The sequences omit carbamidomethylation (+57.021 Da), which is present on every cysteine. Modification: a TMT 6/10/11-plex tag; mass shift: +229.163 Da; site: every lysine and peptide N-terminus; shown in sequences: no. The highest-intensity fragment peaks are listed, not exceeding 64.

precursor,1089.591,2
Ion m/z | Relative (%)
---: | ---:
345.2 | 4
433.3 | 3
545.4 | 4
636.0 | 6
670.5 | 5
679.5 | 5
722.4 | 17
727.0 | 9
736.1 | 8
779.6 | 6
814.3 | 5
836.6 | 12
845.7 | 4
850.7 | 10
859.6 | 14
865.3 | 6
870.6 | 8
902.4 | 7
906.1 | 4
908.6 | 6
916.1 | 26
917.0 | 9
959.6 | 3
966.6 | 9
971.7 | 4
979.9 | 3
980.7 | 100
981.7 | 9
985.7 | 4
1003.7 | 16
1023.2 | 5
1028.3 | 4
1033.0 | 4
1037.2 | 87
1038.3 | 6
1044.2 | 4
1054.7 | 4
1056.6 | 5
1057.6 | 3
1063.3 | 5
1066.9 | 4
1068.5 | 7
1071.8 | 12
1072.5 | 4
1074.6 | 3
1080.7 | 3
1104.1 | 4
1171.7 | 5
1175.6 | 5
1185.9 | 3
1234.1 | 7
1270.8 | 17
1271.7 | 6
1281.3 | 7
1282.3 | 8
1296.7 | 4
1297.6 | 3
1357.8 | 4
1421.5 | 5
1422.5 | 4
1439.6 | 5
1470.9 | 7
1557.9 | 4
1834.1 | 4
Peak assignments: b1 (345.2); b3 (545.4); b8^2 (636.0); b10-H2O^2 (727.0); b10^2 (736.1); b12-H2O^2 (850.7); b12^2 (859.6); b13^2 (916.1); b14^2 (980.7); b5-H2O (985.7); b5 (1003.7); b15^2 (1037.2); precursor-H2O^2 (1080.7); b7 (1171.7); y11 (1175.6); b8 (1270.8); b8 iso1 (1271.7); b9 (1357.8); b10 (1470.9); b11 (1557.9); y15 (1834.1)
Sequence: DAEKTPAVSISCLELS
Assignment confidence: 99%
Modified residues: only the fixed ones | Explained intensity: 58% | Backbone bonds with an ion: 12 of 15 | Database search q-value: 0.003 | Protein match: Proton-coupled zinc antiporter SLC30A1 (SLC30A1, Q9Y6M5) | Neutral mass: 2177.167 Da | Specificity: one end was not made by the enzyme

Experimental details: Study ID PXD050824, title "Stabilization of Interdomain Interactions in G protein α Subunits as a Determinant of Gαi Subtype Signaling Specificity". organism=Homo sapiens. The peptides come from proteins digested with trypsin. For these measurements the instrument was Orbitrap Fusion and fragmentation was done by CID. Expect fragment mass errors of up to 0.5 m/z.